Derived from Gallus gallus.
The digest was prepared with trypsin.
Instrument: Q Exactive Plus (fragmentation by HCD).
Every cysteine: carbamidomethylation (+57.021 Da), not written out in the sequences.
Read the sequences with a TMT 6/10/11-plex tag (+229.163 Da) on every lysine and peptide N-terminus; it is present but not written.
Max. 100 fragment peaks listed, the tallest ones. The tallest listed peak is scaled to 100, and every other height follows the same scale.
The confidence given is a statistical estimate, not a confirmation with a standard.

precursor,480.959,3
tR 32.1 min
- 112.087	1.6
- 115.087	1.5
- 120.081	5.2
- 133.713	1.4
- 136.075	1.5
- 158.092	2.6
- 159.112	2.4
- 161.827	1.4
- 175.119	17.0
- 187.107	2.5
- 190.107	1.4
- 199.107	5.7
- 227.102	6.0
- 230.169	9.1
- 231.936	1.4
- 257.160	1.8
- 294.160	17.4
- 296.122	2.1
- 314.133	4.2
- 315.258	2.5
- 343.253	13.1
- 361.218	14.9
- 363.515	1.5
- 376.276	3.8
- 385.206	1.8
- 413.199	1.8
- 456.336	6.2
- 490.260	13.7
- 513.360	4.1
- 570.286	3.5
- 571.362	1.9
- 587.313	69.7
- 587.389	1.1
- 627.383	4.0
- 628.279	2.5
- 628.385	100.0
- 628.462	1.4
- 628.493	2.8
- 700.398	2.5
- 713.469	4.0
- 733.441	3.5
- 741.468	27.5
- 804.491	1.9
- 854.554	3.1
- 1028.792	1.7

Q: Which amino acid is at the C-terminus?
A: Arginine, symbol R.

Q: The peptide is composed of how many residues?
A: 11 residues in total.

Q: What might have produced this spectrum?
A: LLGDLLPESVR
Match confidence: 0.99

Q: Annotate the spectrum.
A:
* 112.087 = imm. R-NH3
* 158.092 = y1-NH3
* 159.112 = internal-SV-CO
* 175.119 = y1
* 187.107 = internal-SV
* 199.107 = internal-PE-CO
* 227.102 = internal-PE
* 230.169 = whole tag
* 257.160 = y2-NH3
* 294.160 = y5++
* 296.122 = internal-PES-H2O
* 314.133 = internal-PES
* 315.258 = a1
* 343.253 = b1
* 361.218 = y3
* 413.199 = internal-PESV
* 456.336 = b2
* 490.260 = y4
* 513.360 = b3
* 570.286 = y5-NH3
* 587.313 = y5
* 628.385 = b4
* 700.398 = y6
* 713.469 = a5
* 741.468 = b5
* 854.554 = b6

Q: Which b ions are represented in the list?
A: b1, b2, b3, b4, b5 and b6.

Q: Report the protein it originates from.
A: Interferon regulatory factor 2 binding protein like (C5H14orf4, A0A1D5NX91), residues 417 to 427.